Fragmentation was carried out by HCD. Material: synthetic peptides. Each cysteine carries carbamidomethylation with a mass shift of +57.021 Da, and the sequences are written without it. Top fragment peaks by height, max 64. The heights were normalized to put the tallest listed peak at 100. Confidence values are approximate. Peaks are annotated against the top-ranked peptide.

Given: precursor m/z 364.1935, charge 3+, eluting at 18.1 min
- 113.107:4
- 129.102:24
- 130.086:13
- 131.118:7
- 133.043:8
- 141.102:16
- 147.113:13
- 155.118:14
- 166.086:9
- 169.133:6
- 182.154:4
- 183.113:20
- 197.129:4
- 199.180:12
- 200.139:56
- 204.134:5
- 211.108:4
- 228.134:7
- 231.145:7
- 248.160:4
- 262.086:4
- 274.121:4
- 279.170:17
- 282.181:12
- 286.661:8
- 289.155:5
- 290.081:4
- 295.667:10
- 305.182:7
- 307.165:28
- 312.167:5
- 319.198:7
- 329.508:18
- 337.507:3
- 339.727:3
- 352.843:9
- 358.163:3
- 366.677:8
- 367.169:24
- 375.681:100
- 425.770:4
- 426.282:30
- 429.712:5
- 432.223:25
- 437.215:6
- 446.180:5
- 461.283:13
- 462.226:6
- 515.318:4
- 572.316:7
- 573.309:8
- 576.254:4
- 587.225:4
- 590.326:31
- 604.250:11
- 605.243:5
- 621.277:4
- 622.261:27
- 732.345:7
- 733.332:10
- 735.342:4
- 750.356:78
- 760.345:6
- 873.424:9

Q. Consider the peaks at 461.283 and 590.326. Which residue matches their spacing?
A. A residue mass of 129.043, that of glutamate (E), matches the observed gap of 129.043.

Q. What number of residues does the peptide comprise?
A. A total of 9 residues.

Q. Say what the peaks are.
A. 147.113 is y1, 204.134 is y2, 305.182 is y3, 461.283 is y4, 231.145 is y4^2, 590.326 is y5, 295.667 is y5^2, 750.356 is y6, 375.681 is y6^2, 432.223 is y7^2, 228.134 is b2, 129.102 is y1-18, 130.086 is y1-17, 572.316 is y5-18, 286.661 is y5-18^2, 732.345 is y6-18, 733.332 is y6-17, 366.677 is y6-18^2, 367.169 is y6-17^2, 211.108 is b2-17, 200.139 is a2, 262.086 is int(CE-28), 274.121 is int(IC), 290.081 is int(CE), 446.180 is int(CER), 133.043 is imm C(cam)

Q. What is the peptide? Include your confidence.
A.
  NLICERTGK | very high, 99%

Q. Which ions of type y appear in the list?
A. y1, y2, y3, y4, y5, y6 and y7.

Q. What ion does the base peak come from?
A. That's y6^2 at m/z 375.681, in other words the last 6 residues (CERTGK), charge 2+.

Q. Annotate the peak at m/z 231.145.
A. The ion observed at m/z 231.145 is y4^2. It represents the last 4 residues (RTGK), charge 2+.